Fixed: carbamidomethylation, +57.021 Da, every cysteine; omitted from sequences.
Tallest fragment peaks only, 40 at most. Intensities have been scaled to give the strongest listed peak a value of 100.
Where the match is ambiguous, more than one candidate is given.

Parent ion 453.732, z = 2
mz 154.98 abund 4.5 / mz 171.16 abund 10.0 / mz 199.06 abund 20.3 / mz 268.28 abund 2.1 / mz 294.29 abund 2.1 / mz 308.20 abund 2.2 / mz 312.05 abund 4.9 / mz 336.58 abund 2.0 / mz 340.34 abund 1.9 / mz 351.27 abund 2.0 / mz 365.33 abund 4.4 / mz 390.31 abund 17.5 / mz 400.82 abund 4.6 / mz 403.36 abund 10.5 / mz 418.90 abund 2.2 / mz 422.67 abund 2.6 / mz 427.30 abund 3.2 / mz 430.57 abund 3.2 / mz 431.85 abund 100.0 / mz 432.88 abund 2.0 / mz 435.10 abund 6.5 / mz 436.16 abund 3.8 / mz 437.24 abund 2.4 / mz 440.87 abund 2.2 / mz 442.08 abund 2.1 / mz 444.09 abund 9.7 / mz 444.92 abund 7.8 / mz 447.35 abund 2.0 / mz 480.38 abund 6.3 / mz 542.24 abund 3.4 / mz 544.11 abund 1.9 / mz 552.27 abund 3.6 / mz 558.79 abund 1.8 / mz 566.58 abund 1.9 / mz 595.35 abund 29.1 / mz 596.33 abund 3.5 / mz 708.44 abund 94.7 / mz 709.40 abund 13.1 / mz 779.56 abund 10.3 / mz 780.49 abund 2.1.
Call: (+26)-TALDDAFK - 75%; another sequence or form - 25%
Observed mass: 905.449 Da
Assigned peaks:
mz 154.98 abund 4.5 (?) / mz 171.16 abund 10.0 (a2) / mz 199.06 abund 20.3 (b2) / mz 268.28 abund 2.1 (?) / mz 294.29 abund 2.1 (?) / mz 308.20 abund 2.2 (?) / mz 312.05 abund 4.9 (?) / mz 336.58 abund 2.0 (?) / mz 340.34 abund 1.9 (?) / mz 351.27 abund 2.0 (?) / mz 365.33 abund 4.4 (y3) / mz 390.31 abund 17.5 (y7++) / mz 400.82 abund 4.6 (?) / mz 403.36 abund 10.5 (?) / mz 418.90 abund 2.2 (?) / mz 422.67 abund 2.6 (?) / mz 427.30 abund 3.2 (b4) / mz 430.57 abund 3.2 (?) / mz 431.85 abund 100.0 (?) / mz 432.88 abund 2.0 (?) / mz 435.10 abund 6.5 (?) / mz 436.16 abund 3.8 (?) / mz 437.24 abund 2.4 (?) / mz 440.87 abund 2.2 (?) / mz 442.08 abund 2.1 (?) / mz 444.09 abund 9.7 (?) / mz 444.92 abund 7.8 (?) / mz 447.35 abund 2.0 (?) / mz 480.38 abund 6.3 (y4) / mz 542.24 abund 3.4 (b5) / mz 544.11 abund 1.9 (?) / mz 552.27 abund 3.6 (?) / mz 558.79 abund 1.8 (?) / mz 566.58 abund 1.9 (?) / mz 595.35 abund 29.1 (y5) / mz 596.33 abund 3.5 (y5 13C) / mz 708.44 abund 94.7 (y6) / mz 709.40 abund 13.1 (y6 13C) / mz 779.56 abund 10.3 (y7) / mz 780.49 abund 2.1 (y7 13C).

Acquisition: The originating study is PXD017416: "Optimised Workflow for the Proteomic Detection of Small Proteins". The sample analysed here came from Bacillus subtilis subsp. subtilis str. 168. Conditions of this sample: strain: 168 trp+; material: cells (intracellular proteins); extract: Lys-C digest; method: LTQ Orbitrap Elite, CID. The peptide ions were fragmented by CID. Fragment m/z values are accurate only to about 0.5.